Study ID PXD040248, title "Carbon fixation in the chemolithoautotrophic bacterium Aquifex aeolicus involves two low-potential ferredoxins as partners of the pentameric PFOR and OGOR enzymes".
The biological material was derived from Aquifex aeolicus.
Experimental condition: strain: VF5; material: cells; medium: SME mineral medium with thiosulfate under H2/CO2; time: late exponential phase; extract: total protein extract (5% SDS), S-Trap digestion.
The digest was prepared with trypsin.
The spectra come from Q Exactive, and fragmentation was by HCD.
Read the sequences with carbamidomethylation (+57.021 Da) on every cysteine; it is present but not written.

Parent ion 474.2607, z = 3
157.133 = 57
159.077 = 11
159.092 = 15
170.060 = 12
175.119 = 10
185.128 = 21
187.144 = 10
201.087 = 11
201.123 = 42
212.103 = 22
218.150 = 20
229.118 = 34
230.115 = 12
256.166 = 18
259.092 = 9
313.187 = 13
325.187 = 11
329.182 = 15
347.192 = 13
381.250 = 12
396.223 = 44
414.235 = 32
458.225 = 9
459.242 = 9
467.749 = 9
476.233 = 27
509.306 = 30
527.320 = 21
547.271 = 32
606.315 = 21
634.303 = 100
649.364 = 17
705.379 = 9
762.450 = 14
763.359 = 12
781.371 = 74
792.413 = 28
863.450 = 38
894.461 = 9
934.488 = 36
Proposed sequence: AIQTLIFSAEEAK
Certainty: high, 99%
Mods: none | Elemental formula: C64H105N15O21 | Intensity explained: 68% | Backbone bonds with an ion: 10 of 12 | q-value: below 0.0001 | From protein: Aldehyde dehydrogenase (aldH1, O66573) | Protein positions: 103-115
Fragment assignments: y2+ (218.150), y3+ (347.192), y4+ (476.233), y5+ (547.271), y6+ (634.303), y7+ (781.371), y8+ (894.461), b2+ (185.128), b3+ (313.187), b4+ (414.235), b5+ (527.320), y2-NH3+ (201.123), y3-H2O+ (329.182), y4-H2O+ (458.225), y7-H2O+ (763.359), b4-H2O+ (396.223), b5-H2O+ (509.306), a2+ (157.133), int. SA (159.077), int. AE (201.087), int. QT-H2O (212.103), int. QT (230.115), int. EE (259.092)
Another precursor seems to contribute: VEAALAASVFHFR, 3+, precursor 473.26. Ions: y1+ (175.119), b2+ (229.118), y3+ (459.242), y4+ (606.315), y5+ (705.379), y6+ (792.413), y7+ (863.450), y8+ (934.488)